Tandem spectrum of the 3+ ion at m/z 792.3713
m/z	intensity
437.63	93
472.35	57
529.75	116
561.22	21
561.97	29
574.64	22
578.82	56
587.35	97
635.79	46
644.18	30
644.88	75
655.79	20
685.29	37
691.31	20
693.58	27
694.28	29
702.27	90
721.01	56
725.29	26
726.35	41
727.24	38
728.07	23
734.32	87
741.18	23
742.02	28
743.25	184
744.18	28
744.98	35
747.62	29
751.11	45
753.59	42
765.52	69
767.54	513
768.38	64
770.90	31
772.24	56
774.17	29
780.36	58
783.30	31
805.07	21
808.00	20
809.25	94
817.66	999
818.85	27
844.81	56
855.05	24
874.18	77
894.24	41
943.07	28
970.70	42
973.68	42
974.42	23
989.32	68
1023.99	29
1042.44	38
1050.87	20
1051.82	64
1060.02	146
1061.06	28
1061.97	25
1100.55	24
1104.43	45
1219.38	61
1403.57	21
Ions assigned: b6-H3PO4++ = 529.75 | b7-H3PO4++ = 587.35 | b11-H3PO4++ or b10++ = 809.25 | y8++ = 437.63 | b9-H3PO4++ or y13-H2O++ = 702.27 | b8-H3PO4++ = 644.88 | y9 = 989.32 | b16-H3PO4++ = 1051.82 | y11 = 1219.38 | b12-H3PO4++ = 844.81 | y10 = 1104.43
Putative IDs:
1. [TMT6plex]-T[Phospho]AK[TMT6plex]DSDDDDDVAVTVDR (prob. 50%)
2. [TMT6plex]-TAK[TMT6plex]DS[Phospho]DDDDDVAVTVDR (prob. 50%)
The doubt is over which residue is modified.
Source protein: Syntaxin-1A (STX1A, Q16623)
Precursor neutral mass: 2374.092 Da

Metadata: Sample source (organism): Homo sapiens. Proteins were subjected to digestion with trypsin. Recorded with CID fragmentation (instrument: Orbitrap Fusion Lumos). Expect fragment mass errors of up to 0.5 m/z.